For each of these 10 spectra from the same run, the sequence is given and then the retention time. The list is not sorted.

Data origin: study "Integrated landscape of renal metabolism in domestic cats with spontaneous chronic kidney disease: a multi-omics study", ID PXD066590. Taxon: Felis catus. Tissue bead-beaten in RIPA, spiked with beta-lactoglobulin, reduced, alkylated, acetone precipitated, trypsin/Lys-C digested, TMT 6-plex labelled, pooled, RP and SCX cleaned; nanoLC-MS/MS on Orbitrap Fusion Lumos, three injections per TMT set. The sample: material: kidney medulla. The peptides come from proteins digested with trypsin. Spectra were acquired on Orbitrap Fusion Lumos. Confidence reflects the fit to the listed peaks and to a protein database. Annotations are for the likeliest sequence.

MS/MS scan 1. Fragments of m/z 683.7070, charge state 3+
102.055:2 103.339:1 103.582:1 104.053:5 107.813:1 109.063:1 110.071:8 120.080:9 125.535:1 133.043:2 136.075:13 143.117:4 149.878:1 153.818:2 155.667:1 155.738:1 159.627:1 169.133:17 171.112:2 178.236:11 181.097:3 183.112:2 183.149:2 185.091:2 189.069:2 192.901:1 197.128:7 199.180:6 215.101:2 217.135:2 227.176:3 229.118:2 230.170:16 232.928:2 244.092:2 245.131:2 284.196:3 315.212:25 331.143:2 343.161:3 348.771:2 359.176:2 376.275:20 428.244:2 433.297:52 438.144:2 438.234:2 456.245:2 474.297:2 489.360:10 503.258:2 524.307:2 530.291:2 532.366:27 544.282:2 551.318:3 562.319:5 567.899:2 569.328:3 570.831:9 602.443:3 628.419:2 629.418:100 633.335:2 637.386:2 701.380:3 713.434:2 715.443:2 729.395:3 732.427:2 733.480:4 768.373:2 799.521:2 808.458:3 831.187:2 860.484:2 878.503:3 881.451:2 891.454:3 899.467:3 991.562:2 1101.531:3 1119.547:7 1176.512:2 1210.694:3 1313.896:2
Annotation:
- 104.053: Imm-M
- 133.043: Imm-C(cam)
- 136.075: Imm-Y
- 143.117: internal-LG-CO
- 169.133: internal-PV-CO
- 171.112: internal-LG
- 189.069: internal-GM
- 197.128: internal-PV
- 199.180: a_2
- 227.176: b_2
- 229.118: internal-DL
- 230.170: whole tag
- 284.196: b_3
- 315.212: y_4++
- 331.143: internal-LGC[+57.0215]
- 343.161: internal-GLGD
- 359.176: internal-GMGI
- 376.275: y_1
- 433.297: y_2
- 438.144: internal-GC[+57.0215]YG
- 532.366: y_3
- 551.318: b_6-H2O
- 569.328: b_6
- 629.418: y_4
- 799.521: y_6
- 881.451: b_9-H2O
- 899.467: b_9
- 1101.531: b_11-H2O
- 1119.547: b_11
Proposed peptide: ILGLGDLGC[+57.0215]YGMGIPVGK[+229.1629] (confident)
Elution time: 150.3 minutes

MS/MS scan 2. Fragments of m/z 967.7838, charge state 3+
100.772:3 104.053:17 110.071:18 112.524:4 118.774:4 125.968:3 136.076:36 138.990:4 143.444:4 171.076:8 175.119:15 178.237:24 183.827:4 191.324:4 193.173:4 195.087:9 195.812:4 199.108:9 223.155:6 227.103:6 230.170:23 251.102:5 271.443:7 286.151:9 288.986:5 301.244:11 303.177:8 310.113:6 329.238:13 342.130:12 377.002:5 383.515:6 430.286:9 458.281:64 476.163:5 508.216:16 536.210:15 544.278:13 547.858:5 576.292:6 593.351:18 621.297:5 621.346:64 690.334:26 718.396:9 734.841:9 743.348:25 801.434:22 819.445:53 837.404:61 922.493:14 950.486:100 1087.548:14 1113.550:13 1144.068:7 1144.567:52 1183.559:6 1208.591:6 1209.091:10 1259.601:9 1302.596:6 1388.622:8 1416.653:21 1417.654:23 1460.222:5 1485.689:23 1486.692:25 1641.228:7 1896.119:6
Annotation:
- 104.053: Imm-M
- 110.071: Imm-H
- 136.076: Imm-Y
- 175.119: y_1
- 195.087: internal-GH
- 199.108: internal-PT
- 227.103: internal-PE
- 230.170: whole tag
- 251.102: internal-YS
- 286.151: y_2-NH3
- 301.244: a_1
- 303.177: y_2
- 310.113: internal-N[+0.9840]GH
- 329.238: b_1
- 342.130: internal-DPE
- 430.286: a_2
- 458.281: b_2
- 536.210: internal-PEN[+0.9840]GH
- 544.278: y_8++
- 576.292: y_4
- 593.351: a_3
- 621.346: b_3
- 690.334: y_5
- 718.396: b_4
- 734.841: y_12-NH3++
- 743.348: y_12++
- 801.434: b_5-H2O
- 819.445: b_5
- 837.404: y_6
- 922.493: a_6
- 950.486: b_6
- 1087.548: y_8
- 1113.550: b_7
- 1144.567: y_9
- 1259.601: y_10
- 1416.653: b_10
- 1417.654: b_10 isotope
- 1485.689: y_12
- 1486.692: y_12 isotope
Proposed peptide: [+229.1629]-VEYPTMYSTDPEN[+0.9840]GHLFNC[+57.0215]IQR (confident)
Elution time: 120.6 minutes

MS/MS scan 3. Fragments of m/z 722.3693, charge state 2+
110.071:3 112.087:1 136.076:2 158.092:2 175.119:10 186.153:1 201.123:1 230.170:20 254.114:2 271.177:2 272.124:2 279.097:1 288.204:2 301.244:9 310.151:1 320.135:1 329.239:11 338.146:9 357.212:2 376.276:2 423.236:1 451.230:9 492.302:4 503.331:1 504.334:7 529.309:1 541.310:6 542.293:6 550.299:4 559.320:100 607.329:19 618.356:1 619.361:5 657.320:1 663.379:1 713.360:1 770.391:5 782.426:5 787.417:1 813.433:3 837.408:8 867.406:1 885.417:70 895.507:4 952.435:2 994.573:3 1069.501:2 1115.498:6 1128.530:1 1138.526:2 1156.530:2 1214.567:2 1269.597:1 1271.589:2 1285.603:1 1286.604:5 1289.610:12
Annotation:
- 112.087: Imm-R-NH3
- 136.076: Imm-Y
- 158.092: y_1-NH3
- 175.119: y_1
- 201.123: internal-SL
- 230.170: whole tag
- 254.114: internal-PSS-H2O
- 271.177: y_2-NH3
- 272.124: internal-PSS
- 279.097: internal-YD
- 288.204: y_2
- 301.244: a_1
- 329.239: b_1
- 492.302: b_2
- 541.310: y_5-H2O
- 542.293: y_5-NH3
- 559.320: y_5
- 607.329: b_3
- 657.320: y_6-NH3
- 713.360: prec-H2O++
- 770.391: b_4
- 837.408: y_7
- 867.406: b_5-H2O
- 885.417: b_5
- 952.435: y_8
- 1069.501: b_7
- 1115.498: y_9
- 1138.526: b_8-H2O
- 1156.530: b_8
Proposed peptide: [+229.1629]-VYDYDPSSLR (confident)
Elution time: 72.4 minutes

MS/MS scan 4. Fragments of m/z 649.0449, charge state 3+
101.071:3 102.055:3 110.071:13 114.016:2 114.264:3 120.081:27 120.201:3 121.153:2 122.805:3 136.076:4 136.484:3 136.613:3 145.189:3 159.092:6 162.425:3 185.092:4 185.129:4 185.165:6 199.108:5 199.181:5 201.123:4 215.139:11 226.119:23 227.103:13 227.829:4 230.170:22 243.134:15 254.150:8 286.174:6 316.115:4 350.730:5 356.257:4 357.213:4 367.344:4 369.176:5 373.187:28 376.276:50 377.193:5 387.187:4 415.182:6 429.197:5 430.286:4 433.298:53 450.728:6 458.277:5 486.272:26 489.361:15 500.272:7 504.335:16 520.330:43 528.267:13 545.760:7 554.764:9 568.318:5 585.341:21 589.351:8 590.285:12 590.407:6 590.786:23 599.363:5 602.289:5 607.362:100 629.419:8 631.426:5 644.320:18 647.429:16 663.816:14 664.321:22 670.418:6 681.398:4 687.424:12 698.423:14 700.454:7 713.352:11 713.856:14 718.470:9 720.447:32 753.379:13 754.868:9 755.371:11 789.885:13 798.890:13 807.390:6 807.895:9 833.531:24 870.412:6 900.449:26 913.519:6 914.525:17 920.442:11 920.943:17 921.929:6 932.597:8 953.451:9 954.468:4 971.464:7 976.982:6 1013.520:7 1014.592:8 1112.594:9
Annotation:
- 101.071: Imm-Q
- 102.055: Imm-E
- 120.081: Imm-F
- 215.139: a_2
- 230.170: whole tag
- 243.134: b_2
- 254.150: internal-GVP
- 316.115: internal-EEG
- 373.187: internal-PQF
- 376.276: y_1
- 415.182: internal-EEGV
- 429.197: b_4
- 433.298: y_2
- 486.272: internal-PQFL
- 500.272: a_5
- 520.330: y_3
- 528.267: b_5
- 585.341: internal-PQFLV
- 589.351: y_4-H2O
- 607.362: y_4
- 698.423: internal-PQFLVL
- 720.447: y_5
- 753.379: b_7
- 833.531: y_6
- 900.449: b_8
- 932.597: y_7
- 1112.594: b_10
Proposed peptide: IEEGVPQFLVLISSGK[+229.1629] (confident)
Elution time: 153.5 minutes

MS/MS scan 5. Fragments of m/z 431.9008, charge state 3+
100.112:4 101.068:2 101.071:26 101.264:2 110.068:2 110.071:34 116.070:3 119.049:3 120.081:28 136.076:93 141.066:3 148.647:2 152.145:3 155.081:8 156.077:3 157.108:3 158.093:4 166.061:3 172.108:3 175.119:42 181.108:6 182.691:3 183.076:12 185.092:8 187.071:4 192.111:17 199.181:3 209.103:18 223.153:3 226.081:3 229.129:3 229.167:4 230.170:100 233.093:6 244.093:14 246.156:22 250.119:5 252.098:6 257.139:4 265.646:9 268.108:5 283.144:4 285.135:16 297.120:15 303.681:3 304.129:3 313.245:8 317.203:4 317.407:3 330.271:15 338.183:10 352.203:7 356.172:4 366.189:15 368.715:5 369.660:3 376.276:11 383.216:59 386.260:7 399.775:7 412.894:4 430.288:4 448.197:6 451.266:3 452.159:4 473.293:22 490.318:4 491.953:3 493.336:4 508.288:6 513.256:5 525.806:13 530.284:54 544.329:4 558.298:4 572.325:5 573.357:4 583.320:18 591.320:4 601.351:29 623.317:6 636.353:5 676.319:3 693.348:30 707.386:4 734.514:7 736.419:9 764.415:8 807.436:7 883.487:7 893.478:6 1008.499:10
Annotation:
- 101.071: a_2
- 110.071: Imm-H
- 120.081: Imm-F
- 136.076: Imm-Y
- 157.108: y_1-H2O
- 158.093: y_1-NH3
- 175.119: y_1
- 181.108: internal-HA-CO
- 187.071: internal-AD
- 192.111: y_3++
- 209.103: internal-HA
- 226.081: b_3-H2O
- 229.129: y_2-NH3
- 230.170: whole tag
- 244.093: b_3
- 246.156: y_2
- 257.139: internal-FH-CO
- 265.646: y_4++
- 285.135: internal-FH
- 356.172: internal-FHA
- 366.189: y_3-NH3
- 383.216: y_3
- 412.894: y_8+++
- 448.197: internal-YFH
- 473.293: internal-DK[+229.1629]
- 513.256: y_4-NH3
- 525.806: y_6++
- 530.284: y_4
- 544.329: internal-ADK[+229.1629]
- 573.357: a_4
- 583.320: y_7++
- 601.351: b_4
- 636.353: internal-DK[+229.1629]Y
- 676.319: y_5-NH3
- 693.348: y_5
- 736.419: a_5
- 764.415: b_5
- 893.478: b_6-H2O
Proposed peptide: GADK[+229.1629]YFHAR (confident)
Elution time: 35.8 minutes

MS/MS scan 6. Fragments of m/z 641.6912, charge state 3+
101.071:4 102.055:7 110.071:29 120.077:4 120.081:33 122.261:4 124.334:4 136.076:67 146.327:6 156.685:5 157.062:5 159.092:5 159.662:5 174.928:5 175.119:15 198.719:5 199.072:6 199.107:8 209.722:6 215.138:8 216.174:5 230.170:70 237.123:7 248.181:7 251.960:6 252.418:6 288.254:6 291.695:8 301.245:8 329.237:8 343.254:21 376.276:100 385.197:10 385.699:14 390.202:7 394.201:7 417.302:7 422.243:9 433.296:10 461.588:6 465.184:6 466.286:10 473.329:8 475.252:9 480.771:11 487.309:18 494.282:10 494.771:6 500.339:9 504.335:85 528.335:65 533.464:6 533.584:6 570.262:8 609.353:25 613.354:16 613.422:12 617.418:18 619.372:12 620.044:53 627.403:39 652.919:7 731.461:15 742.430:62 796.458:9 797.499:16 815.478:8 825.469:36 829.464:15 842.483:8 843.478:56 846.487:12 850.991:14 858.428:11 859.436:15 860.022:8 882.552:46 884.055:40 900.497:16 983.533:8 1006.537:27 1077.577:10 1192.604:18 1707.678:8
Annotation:
- 101.071: Imm-Q
- 136.076: Imm-Y
- 230.170: whole tag
- 343.254: b_1
- 376.276: y_1
- 487.309: y_2-NH3
- 500.339: a_3
- 504.335: y_2
- 528.335: b_3
- 617.418: y_3
- 627.403: b_4
- 731.461: y_4
- 742.430: b_5
- 815.478: a_6
- 825.469: b_6-H2O
- 829.464: y_5-NH3
- 843.478: b_6
- 846.487: y_5
- 900.497: y_6-NH3
- 1006.537: b_7
- 1077.577: b_8
- 1192.604: b_9
Proposed peptide: [+229.1629]-LGQVN[+0.9840]TYADNLQK[+229.1629] (confident)
Elution time: 101.9 minutes

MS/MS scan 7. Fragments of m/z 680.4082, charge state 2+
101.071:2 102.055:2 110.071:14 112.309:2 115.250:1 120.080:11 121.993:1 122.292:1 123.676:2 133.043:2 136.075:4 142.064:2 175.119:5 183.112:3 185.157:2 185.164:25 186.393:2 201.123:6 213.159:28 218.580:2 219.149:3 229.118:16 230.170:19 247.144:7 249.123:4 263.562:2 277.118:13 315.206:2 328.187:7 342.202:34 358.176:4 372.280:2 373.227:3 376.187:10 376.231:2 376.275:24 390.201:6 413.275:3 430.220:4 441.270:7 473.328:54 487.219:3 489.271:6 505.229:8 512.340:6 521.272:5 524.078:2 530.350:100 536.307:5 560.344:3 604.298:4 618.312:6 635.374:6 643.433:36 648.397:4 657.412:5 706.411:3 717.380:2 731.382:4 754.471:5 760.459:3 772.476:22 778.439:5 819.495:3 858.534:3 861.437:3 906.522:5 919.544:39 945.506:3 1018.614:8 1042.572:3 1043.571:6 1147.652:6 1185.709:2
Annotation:
- 102.055: Imm-E
- 120.080: Imm-F
- 185.164: a_2
- 201.123: internal-VE-CO
- 213.159: b_2
- 219.149: internal-VF-CO
- 229.118: internal-VE
- 230.170: whole tag
- 247.144: internal-VF
- 249.123: internal-FE-CO
- 277.118: internal-FE
- 328.187: internal-VEV
- 342.202: b_3
- 358.176: internal-EVF-H2O
- 376.187: internal-EVF
- 376.275: y_1
- 390.201: internal-FEI
- 413.275: a_4
- 441.270: b_4
- 473.328: y_2
- 489.271: internal-VFEI
- 505.229: internal-EVFE
- 512.340: y_3-H2O
- 530.350: y_3
- 643.433: y_4
- 717.380: b_6
- 754.471: y_5-H2O
- 772.476: y_5
- 919.544: y_6
- 1018.614: y_7
- 1147.652: y_8
Proposed peptide: IVEVFEIGPK[+229.1629] (confident)
Elution time: 112.5 minutes

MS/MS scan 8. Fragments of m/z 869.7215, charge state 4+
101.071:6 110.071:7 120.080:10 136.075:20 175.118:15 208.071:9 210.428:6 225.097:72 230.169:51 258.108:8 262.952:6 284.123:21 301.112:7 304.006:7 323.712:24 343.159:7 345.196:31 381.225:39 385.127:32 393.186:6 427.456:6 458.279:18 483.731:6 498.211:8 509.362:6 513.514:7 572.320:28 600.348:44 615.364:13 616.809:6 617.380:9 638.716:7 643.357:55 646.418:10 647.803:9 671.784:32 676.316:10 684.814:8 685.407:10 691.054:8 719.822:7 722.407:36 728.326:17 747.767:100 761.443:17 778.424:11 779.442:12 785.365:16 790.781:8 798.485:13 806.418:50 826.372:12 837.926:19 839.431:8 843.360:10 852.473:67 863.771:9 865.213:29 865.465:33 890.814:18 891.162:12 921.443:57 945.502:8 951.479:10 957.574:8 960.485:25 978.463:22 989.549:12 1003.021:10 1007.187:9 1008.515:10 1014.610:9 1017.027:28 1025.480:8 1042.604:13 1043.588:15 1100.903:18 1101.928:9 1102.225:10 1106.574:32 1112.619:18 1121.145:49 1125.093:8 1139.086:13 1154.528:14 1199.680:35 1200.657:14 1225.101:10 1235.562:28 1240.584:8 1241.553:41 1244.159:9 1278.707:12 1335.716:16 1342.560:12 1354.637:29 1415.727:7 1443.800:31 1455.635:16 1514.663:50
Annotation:
- 101.071: Imm-Q
- 120.080: Imm-F
- 136.075: Imm-Y
- 175.118: y_1
- 230.169: whole tag
- 258.108: internal-QE
- 301.112: internal-N[+0.9840]GQ
- 323.712: y_3++
- 345.196: b_1
- 381.225: y_4++
- 458.279: b_2
- 572.320: b_3
- 600.348: y_8++
- 615.364: a_4
- 638.716: y_12+++
- 643.357: b_4
- 646.418: y_3
- 685.407: internal-PTEK[+229.1629]
- 722.407: y_10++
- 747.767: y_15+++
- 761.443: y_4
- 778.424: a_5
- 790.781: y_16+++
- 798.485: internal-PTEK[+229.1629]L
- 806.418: b_5
- 852.473: y_18+++
- 865.213: prec-H2O++++
- 865.465: prec-NH3++++
- 890.814: y_19+++
- 921.443: b_6
- 951.479: b_13-H2O++
- 957.574: y_12++
- 960.485: b_13++
- 978.463: b_7
- 989.549: y_6
- 1008.515: b_14-NH3++
- 1017.027: b_14++
- 1121.145: y_15++
- 1139.086: b_16++
- 1199.680: y_8
- 1235.562: b_9
- 1244.159: b_18++
- 1335.716: y_19++
- 1415.727: b_21++
- 1443.800: y_10
Proposed peptide: [+229.1629]-DINAYN[+0.9840]GQEPTEK[+229.1629]LPFPIIDDK[+229.1629]NR (confident)
Elution time: 126.3 minutes

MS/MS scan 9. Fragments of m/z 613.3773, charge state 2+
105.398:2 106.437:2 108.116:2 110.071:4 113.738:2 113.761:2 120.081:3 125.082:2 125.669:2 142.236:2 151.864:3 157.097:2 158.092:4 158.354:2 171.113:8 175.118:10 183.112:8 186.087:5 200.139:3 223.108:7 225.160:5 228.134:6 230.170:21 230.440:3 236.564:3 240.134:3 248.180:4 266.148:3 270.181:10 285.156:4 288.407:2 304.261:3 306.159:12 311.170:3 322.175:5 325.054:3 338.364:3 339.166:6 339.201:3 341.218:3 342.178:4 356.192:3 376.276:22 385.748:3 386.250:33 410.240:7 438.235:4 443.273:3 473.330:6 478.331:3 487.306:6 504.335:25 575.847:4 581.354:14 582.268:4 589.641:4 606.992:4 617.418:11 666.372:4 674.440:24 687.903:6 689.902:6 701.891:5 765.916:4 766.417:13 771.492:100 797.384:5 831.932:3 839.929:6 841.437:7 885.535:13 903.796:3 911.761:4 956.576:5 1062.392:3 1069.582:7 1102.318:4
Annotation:
- 157.097: internal-GV
- 158.092: internal-AN-CO
- 171.113: b_2
- 186.087: internal-AN
- 228.134: internal-GVA
- 230.170: whole tag
- 270.181: b_3
- 285.156: internal-VAN
- 341.218: b_4
- 342.178: internal-GVAN
- 376.276: y_1
- 386.250: y_5++
- 438.235: b_5-NH3
- 443.273: y_6++
- 487.306: y_2-NH3
- 504.335: y_2
- 617.418: y_3
- 674.440: y_4
- 771.492: y_5
- 885.535: y_6
- 956.576: y_7
Proposed peptide: IGVANPGLQK[+229.1629] (confident)
Elution time: 34.4 minutes

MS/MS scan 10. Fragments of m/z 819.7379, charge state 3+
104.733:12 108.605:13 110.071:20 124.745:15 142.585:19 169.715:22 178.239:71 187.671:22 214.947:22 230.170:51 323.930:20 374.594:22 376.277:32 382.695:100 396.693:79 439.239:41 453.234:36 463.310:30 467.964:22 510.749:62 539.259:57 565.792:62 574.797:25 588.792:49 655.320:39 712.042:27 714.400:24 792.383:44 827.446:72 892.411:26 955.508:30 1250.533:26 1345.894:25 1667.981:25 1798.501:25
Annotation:
- 110.071: Imm-H
- 230.170: whole tag
- 376.277: y_1
- 396.693: b_5++
- 453.234: b_6++
- 463.310: y_2
- 510.749: b_7++
- 539.259: b_8++
- 588.792: b_9++
- 655.320: b_4
- 792.383: b_5
- 827.446: y_6
- 955.508: y_7
Proposed peptide: [+229.1629]-C[+57.0215]HAGHLN[+0.9840]GVYYQGGSYSK[+229.1629] (confident)
Elution time: 29.3 minutes